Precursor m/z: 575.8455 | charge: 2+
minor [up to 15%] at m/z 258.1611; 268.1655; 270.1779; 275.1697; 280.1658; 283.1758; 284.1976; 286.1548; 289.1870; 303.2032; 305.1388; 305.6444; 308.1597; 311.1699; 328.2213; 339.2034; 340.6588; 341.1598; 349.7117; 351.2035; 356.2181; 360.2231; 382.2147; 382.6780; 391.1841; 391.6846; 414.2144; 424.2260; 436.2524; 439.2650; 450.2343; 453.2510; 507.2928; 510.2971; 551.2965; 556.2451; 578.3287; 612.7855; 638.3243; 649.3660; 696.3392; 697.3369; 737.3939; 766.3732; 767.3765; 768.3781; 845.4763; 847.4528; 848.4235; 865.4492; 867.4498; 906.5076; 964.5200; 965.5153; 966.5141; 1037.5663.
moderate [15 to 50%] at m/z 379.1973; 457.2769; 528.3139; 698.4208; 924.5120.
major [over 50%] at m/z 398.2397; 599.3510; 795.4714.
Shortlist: {"LLEPVAAPAAAK": 0.99}
Modified residues: none | Calculated monoisotopic mass: 1149.6758 Da | Explained intensity: 71% | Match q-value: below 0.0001 | Neutral mass: 1149.676 Da
Peaks accounted for: {"internal PVA": 268.1655, "y3": 289.1870, "internal AAPA": 311.1699, "a3": 328.2213, "internal PVAA": 339.2034, "y8^2+": 349.7117, "b3": 356.2181, "y4": 360.2231, "y9^2+": 398.2397, "internal PVAAP": 436.2524, "y5": 457.2769, "internal PVAAPA": 507.2928, "y11-18^2+": 510.2971, "y6": 528.3139, "y7": 599.3510, "y8": 698.4208, "y9": 795.4714, "y10-18": 906.5076, "y10": 924.5120}

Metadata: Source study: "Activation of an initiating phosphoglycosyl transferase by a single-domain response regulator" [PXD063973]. The sample material stems from Myxococcus xanthus DK 1622. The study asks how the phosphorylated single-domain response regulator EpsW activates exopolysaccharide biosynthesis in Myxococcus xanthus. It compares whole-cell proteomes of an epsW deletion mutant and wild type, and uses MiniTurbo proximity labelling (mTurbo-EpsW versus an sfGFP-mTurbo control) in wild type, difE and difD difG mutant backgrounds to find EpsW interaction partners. Experimental condition: strain: DK1622 background; material: cells. The digestion used trypsin. The peptide ions were fragmented by HCD; the mass spectrometer was Orbitrap Exploris 480.